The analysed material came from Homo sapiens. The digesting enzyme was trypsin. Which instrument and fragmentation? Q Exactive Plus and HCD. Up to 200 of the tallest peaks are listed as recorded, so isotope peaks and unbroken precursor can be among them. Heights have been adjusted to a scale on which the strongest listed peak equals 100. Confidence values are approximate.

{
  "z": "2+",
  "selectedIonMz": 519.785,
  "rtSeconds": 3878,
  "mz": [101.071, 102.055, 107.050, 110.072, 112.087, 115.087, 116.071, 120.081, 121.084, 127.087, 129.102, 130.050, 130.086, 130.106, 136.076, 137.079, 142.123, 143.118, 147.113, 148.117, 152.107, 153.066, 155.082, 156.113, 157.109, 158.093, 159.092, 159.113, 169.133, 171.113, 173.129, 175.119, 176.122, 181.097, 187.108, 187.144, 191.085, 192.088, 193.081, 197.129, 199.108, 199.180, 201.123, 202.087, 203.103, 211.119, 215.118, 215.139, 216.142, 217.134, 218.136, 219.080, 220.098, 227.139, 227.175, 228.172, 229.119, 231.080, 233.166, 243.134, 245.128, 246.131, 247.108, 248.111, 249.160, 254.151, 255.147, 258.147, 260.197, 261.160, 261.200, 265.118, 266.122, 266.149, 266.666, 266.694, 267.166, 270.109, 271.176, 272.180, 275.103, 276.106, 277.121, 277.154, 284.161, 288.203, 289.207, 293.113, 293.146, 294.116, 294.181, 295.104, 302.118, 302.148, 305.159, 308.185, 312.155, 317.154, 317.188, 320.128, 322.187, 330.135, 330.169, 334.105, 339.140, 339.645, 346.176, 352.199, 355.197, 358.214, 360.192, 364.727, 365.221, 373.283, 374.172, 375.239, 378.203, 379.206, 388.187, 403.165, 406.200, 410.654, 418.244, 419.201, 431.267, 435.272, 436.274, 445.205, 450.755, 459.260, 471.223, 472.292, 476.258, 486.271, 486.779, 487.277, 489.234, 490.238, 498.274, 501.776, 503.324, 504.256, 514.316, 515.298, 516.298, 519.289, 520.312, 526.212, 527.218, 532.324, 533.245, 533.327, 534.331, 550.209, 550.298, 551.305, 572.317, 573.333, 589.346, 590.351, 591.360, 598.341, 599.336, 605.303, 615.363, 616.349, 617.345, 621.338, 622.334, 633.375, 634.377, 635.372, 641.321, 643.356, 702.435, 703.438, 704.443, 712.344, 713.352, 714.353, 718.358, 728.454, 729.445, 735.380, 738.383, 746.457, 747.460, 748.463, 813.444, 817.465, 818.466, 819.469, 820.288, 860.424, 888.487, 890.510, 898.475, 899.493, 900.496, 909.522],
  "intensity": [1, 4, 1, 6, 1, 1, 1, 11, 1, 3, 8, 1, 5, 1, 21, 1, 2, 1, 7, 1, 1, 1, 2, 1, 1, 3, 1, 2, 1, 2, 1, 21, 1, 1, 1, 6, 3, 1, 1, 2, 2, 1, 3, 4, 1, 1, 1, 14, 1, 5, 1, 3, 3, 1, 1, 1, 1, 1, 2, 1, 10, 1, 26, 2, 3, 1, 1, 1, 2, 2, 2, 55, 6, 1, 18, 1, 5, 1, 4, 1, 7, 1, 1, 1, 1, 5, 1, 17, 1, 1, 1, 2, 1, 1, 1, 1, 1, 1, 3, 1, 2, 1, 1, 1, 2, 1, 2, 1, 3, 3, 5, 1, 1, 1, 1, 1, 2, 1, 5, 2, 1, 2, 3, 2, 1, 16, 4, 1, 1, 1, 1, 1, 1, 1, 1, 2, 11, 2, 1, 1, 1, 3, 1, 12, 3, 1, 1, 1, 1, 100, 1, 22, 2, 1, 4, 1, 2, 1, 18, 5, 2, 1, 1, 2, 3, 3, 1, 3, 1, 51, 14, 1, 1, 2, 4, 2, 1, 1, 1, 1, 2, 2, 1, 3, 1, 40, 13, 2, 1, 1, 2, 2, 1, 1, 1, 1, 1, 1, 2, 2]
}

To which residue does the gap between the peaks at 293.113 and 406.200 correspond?
It works out to 113.087, which fits leucine or isoleucine (L/I) (residue mass 113.084).

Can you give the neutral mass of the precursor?
By the relation M = (m/z − 1.00728) × 2, M is 1037.555 Da.

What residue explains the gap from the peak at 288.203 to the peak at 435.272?
For a gap of 147.069, the match is phenylalanine (F), with residue mass 147.068.

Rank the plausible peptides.
* EYITPFIR - very strong

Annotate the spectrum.
y1 +R (175.119), y2 +I (288.203), y3 +F (435.272), y4 +P (532.324), y4++ (266.666), y5 +T (633.375), y5++ (317.188), y6 +I (746.457), y7 +Y (909.522), b2 +EY (293.113), b3 +I (406.200), y1-H2O (157.109), y1-NH3 (158.093), y2-NH3 (271.176), y3-NH3 (418.244), y4-H2O (514.316), y4-NH3 (515.298), y5-H2O (615.363), y5-NH3 (616.349), y5-H2O++ (308.185), y6-H2O++ (364.727), y6-NH3++ (365.221), b2-H2O (275.103), b3-H2O (388.187), b4-H2O (489.234), a1 (102.055), a2 (265.118), a3 (378.203), internal-TP-CO (171.113), internal-TP-H2O (181.097), internal-IT-CO (187.144), internal-IT-H2O (197.129), internal-TP (199.108), internal-IT (215.139), internal-PF-CO (217.134), internal-FI-CO (233.166), internal-PF (245.128), internal-YI-CO (249.160), internal-FI (261.160), internal-YI (277.154), internal-TPF (346.176), internal-PFI (358.214), internal-ITPF (459.260), imm R-NH3 (112.087), imm F (120.081), imm Y (136.076), imm F isotope (121.084), imm Y isotope (137.079), y1 isotope (176.122), internal-IT isotope (216.142), internal-PF-CO isotope (218.136), internal-PF isotope (246.131), a2 isotope (266.122), y4++ isotope (267.166), y2-NH3 isotope (272.180), b2-H2O isotope (276.106), y2 isotope (289.207), b2 isotope (294.116), y3 isotope (436.274), b4-H2O isotope (490.238), y4-NH3 isotope (516.298), y4 isotope (533.327), y4 2nd isotope (534.331), y5 isotope (634.377), y6 isotope (747.460), y6 2nd isotope (748.463)